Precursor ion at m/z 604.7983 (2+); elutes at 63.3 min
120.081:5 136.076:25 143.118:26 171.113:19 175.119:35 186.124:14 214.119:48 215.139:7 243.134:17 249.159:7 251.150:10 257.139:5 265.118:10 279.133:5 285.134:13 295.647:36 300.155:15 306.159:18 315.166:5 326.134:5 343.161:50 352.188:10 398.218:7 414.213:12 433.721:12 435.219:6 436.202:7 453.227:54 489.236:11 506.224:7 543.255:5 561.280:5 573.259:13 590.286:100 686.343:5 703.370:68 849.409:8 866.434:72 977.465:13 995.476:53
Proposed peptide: [+43.0058]-GLEYLHFMR (99%)
Chemical formula: C55H81N15O14S
Monoisotopic mass: 1207.5808 Da
Precursor error: +1.0 ppm
Intensity explained: 90%
Bonds covered: 7 of 8
Neutral mass: 1207.582 Da
Order not fixed by the main ion series: G1-L2
What each peak is:
120.08	imm F
136.08	imm Y
175.12	y1
186.12	a2
214.12	b2
215.14	internal-LE-28
243.13	internal-LE
251.15	internal-LH
257.14	internal-HF-28
285.13	internal-HF
295.65	y4^2+
306.16	y2
315.17	a3
343.16	b3
352.19	y5^2+
398.22	internal-LHF
414.21	internal-YLH
433.72	y6^2+
435.22	y3-18
436.20	y3-17
453.23	y3
489.24	y7-18^2+
506.22	b4
543.26	internal-EYLH
561.28	internal-YLHF
573.26	y4-17
590.29	y4
686.34	y5-17
703.37	y5
849.41	y6-17
866.43	y6
977.47	y7-18
995.48	y7

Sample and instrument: Species: Homo sapiens. Conditions of this sample: clinical group: histologically normal; time: adult; material: CD4+ T cells; extract: basic reversed-phase peptide fractionation; method: basic reversed-phase fractionation, LTQ Orbitrap Elite; fraction: 14. The enzyme used for digestion was trypsin. Fragmentation method: HCD.